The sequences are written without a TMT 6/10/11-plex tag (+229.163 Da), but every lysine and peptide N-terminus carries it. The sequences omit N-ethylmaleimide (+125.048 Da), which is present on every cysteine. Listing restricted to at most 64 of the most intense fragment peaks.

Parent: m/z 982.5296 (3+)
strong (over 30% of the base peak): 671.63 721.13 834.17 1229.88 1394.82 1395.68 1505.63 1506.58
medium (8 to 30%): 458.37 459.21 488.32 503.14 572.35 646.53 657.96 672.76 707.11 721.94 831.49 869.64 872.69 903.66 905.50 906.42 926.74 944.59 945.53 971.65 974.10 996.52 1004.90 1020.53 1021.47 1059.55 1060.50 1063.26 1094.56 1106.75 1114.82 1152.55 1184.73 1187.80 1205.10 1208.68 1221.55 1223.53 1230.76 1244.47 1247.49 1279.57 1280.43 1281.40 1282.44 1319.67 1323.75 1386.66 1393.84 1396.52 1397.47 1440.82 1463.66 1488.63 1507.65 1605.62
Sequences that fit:
  ASALACLKVPEANSSWMDTVIR (prob. 99%)
PTMs: only the fixed ones
Elemental formula: C124[13C]8H215N31[15N]2O38S2
Theoretical neutral mass: 2944.5556 Da
Precursor error: +3.8 ppm
Backbone bonds with an ion: 12 of 21
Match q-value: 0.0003
Protein: Dihydrolipoyllysine-residue acetyltransferase component of pyruvate dehydrogenase complex, mitochondrial (Dlat, Q8BMF4)
Position in protein: 478-499
Taxon: Mus musculus
Observed mass: 2944.567 Da
Residues the ladder does not order: A1-A3, C6-K8, P10-E11, S14-W16, M17-D18, V20-I21
Assignments:
* 459.21 = b3
* 488.32 = y4
* 572.35 = b4
* 671.63 = b8++
* 721.13 = b9++
* 834.17 = b11++
* 869.64 = b12++
* 926.74 = b13++
* 1094.56 = y9
* 1106.75 = b16++
* 1152.55 = y17++
* 1187.80 = y18++
* 1208.68 = y10
* 1229.88 = b18++
* 1244.47 = y19++
* 1279.57 = y11 or y20++
* 1280.43 = b19++
* 1386.66 = b21++
* 1440.82 = b9
* 1505.63 = y13
* 1506.58 = y13 M+1

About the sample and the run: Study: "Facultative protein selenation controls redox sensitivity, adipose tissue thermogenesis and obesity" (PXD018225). The sample derives from Mus musculus. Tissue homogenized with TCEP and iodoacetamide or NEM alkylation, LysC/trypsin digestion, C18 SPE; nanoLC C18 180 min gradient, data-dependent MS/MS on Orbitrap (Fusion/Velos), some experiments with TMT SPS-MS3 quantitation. Digestion of the proteins employed trypsin. Instrument used: LTQ Orbitrap Velos. Fragmentation used: CID. Fragment masses are of low resolution, good to about 0.5 m/z.